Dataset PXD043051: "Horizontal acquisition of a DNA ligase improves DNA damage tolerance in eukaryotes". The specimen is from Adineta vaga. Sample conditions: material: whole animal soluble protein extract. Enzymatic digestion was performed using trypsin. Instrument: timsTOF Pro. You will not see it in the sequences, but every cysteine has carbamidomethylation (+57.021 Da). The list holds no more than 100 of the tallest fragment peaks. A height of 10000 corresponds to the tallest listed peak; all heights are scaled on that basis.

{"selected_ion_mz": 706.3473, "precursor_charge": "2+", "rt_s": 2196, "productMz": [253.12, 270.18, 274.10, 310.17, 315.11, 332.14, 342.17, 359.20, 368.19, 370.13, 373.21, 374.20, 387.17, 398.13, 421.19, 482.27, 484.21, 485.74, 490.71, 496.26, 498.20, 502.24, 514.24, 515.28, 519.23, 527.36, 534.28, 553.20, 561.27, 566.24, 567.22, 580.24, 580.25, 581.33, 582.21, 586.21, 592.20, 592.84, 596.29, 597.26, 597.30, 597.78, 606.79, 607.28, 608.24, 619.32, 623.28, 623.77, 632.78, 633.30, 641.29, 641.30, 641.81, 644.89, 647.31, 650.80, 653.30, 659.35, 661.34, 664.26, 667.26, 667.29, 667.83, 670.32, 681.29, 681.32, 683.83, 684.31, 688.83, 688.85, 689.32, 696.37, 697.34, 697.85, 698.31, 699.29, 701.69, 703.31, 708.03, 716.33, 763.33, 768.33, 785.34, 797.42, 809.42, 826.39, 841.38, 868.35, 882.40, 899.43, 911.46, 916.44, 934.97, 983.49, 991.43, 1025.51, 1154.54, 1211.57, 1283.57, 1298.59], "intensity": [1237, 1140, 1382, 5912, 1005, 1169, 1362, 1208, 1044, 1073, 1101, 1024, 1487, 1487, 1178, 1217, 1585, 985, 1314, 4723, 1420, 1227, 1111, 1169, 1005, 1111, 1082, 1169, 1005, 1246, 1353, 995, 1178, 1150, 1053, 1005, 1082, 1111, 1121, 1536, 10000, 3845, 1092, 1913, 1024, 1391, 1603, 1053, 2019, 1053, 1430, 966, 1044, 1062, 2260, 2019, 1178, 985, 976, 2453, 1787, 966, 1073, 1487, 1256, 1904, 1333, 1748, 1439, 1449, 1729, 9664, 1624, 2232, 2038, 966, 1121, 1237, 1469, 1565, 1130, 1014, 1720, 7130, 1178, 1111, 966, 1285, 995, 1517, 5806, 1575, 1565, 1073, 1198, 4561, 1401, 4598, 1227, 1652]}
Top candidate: LSGENNTVTWYK, probability 0.99
Modified residues: none; Calculated monoisotopic mass: 1410.6779 Da; Mass error: +1.5 ppm; Explained intensity: 42%
Peak assignments: internal SGE 274.10, y2 310.17, y3 496.26, b6-18 597.26, y4 597.30, y10-17^2 597.78, y11-17^2 641.29, y5 696.37, precursor-18^2 697.34, precursor-18^2 isotope 697.85, b7-18 698.31, b7-17 699.29, b7 716.33, y6 797.42, y7 911.46, b9 916.44, y8 1025.51, y9 1154.54, y10 1211.57, y11 1298.59